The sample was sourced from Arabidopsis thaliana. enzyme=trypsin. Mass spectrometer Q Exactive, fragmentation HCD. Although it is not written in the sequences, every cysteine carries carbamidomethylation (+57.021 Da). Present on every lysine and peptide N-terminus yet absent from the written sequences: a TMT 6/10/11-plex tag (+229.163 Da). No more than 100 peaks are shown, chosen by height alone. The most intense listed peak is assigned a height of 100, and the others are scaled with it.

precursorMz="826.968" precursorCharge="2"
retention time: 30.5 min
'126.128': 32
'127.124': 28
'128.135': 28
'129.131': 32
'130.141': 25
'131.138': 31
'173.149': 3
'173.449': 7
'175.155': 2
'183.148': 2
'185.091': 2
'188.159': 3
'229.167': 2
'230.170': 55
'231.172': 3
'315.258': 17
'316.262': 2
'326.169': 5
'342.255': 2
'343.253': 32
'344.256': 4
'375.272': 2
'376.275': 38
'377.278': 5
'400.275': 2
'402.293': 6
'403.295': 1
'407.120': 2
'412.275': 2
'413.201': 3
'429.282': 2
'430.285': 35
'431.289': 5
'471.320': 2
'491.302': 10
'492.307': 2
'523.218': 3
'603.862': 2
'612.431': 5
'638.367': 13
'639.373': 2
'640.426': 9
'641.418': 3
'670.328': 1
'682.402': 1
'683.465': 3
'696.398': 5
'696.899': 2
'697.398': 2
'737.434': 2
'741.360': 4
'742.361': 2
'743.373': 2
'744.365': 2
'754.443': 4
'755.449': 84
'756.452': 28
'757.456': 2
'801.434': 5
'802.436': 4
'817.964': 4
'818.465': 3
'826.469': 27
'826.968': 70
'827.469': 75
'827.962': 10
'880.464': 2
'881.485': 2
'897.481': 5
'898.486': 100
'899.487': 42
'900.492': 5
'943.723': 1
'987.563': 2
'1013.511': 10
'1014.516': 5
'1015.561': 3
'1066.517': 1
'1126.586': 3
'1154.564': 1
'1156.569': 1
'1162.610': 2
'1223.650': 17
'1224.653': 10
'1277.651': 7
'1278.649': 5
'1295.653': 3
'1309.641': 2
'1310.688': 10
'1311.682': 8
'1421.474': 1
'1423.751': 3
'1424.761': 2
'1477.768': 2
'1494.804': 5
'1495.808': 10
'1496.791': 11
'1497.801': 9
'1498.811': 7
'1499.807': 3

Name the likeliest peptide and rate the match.
LSPIDPYFDK
How sure: very strong, 99%
Other contenders: n/a

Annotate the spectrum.
  126.128 reporter ion
  127.124 reporter ion
  128.135 reporter ion
  129.131 reporter ion
  130.141 reporter ion
  131.138 reporter ion
  185.091 SP internal
  230.170 intact tag
  231.172 intact tag iso1
  315.258 a1
  316.262 a1 iso1
  326.169 PID internal
  343.253 b1
  344.256 b1 iso1
  376.275 y1
  377.278 y1 iso1
  402.293 a2
  403.295 a2 iso1
  412.275 b2-H2O
  413.201 SPID internal
  430.285 b2
  431.289 b2 iso1
  491.302 y2
  492.307 y2 iso1
  523.218 DPYF internal
  612.431 a4
  638.367 y3
  639.373 y3 iso1
  640.426 b4
  737.434 b5-H2O
  755.449 b5
  756.452 b5 iso1
  757.456 b5 iso2
  801.434 y4
  802.436 y4 iso1
  817.964 parent-H2O 2+
  818.465 parent-H2O 2+ iso1
  826.968 parent 2+
  827.469 parent 2+ iso1
  898.486 y5
  899.487 y5 iso1
  900.492 y5 iso2
  987.563 a7
  1013.511 y6
  1014.516 y6 iso1
  1015.561 b7
  1126.586 y7
  1223.650 y8
  1224.653 y8 iso1
  1277.651 b9
  1278.649 b9 iso1
  1310.688 y9
  1311.682 y9 iso1

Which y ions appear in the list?
y1, y2, y3, y4, y5, y6, y7, y8 and y9.

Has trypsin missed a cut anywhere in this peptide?
Count: 0.

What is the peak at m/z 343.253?
mz=343.253; ion=b1; description=the first residue (L), charge 1+

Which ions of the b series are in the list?
b1, b2, b4, b5, b7 and b9.